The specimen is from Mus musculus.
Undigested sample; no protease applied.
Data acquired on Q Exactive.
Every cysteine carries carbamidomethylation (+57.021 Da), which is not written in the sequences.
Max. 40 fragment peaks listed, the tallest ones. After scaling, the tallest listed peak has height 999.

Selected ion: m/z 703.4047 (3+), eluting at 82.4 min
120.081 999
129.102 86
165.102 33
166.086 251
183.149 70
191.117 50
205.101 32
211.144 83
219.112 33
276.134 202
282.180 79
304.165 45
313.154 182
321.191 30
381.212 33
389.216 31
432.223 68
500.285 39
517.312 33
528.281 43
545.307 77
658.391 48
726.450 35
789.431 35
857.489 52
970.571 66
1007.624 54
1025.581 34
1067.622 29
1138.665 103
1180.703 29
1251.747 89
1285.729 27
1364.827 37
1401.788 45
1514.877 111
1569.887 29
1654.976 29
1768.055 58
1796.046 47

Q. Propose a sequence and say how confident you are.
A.
1. GVFQILMKNKELIPLAFF (prob. 0.99)

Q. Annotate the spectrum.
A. 120.081 [imm F], 129.102 [a2], 166.086 [y1], 183.149 [IP-CO internal], 191.117 [AF-CO internal], 211.144 [IP internal], 219.112 [AF internal], 276.134 [FQ internal], 282.180 [PLA internal], 304.165 [b3], 313.154 [y2], 389.216 [FQI internal], 432.223 [b4], 500.285 [KNKE internal], 517.312 [a5], 528.281 [b5-NH3], 545.307 [b5], 658.391 [b6], 789.431 [b7], 1401.788 [b12], 1514.877 [b13], 1768.055 [a16], 1796.046 [b16]

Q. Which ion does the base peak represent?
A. The peak at m/z 120.081 is assigned to imm F, which represents the immonium ion of phenylalanine.

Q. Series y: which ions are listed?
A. y1 and y2.